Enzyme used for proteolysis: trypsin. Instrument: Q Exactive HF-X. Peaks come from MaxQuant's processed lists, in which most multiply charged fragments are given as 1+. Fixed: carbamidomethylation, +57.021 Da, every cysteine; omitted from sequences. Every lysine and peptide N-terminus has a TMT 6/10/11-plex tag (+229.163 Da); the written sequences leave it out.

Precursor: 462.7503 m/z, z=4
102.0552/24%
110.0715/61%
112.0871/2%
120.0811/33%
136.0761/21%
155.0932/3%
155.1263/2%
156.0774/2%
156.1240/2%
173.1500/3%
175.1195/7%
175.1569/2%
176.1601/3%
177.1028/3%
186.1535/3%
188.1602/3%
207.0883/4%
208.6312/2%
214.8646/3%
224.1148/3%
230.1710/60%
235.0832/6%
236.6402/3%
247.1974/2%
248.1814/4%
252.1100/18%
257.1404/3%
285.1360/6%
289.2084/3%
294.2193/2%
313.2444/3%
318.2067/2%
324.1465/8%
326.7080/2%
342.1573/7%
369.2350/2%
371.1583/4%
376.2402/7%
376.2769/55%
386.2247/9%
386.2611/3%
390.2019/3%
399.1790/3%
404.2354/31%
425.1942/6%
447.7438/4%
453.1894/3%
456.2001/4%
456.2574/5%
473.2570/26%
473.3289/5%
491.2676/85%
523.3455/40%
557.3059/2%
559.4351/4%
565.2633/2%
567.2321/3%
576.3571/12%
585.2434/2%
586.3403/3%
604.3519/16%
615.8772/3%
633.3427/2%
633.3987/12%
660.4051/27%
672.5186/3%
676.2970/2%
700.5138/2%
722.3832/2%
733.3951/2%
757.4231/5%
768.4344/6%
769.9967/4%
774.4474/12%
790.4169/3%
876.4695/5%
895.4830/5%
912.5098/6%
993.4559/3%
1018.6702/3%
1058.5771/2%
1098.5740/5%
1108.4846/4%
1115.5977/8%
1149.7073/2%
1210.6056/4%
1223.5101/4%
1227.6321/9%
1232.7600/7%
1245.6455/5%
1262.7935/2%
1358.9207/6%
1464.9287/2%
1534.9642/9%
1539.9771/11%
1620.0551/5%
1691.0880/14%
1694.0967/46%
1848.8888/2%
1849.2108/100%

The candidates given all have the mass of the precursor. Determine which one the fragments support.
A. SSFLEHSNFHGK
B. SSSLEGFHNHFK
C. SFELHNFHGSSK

B - SSSLEGFHNHFK. Looking at matched b and y ions, we get 2 for A, 12 for B and 1 for C.

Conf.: high, 99%
Peak assignments: 102.0552 (imm. E) | 110.0715 (imm. H) | 120.0811 (imm. F) | 224.1148 (int(HN-CO)) | 230.1710 (intact tag) | 252.1100 (int(HN)) | 257.1404 (int(FH-CO)) | 285.1360 (int(FH)) | 289.2084 (a1+) | 342.1573 (int(GFH)) | 376.2402 (a2+) | 376.2769 (y1+) | 386.2247 (b2-H2O+) | 399.1790 (int(FHN)) | 404.2354 (b2+) | 447.7438 (y5-NH3++) | 456.2001 (int(GFHN)) | 456.2574 (y5++) | 473.2570 (b3-H2O+) | 491.2676 (b3+) | 523.3455 (y2+) | 576.3571 (a4+) | 586.3403 (b4-H2O+) | 604.3519 (b4+) | 660.4051 (y3+) | 733.3951 (b5+) | 757.4231 (y4-NH3+) | 774.4474 (y4+) | 790.4169 (b6+) | 1058.5771 (y6+) | 1098.5740 (y7-NH3+) | 1115.5977 (y7+)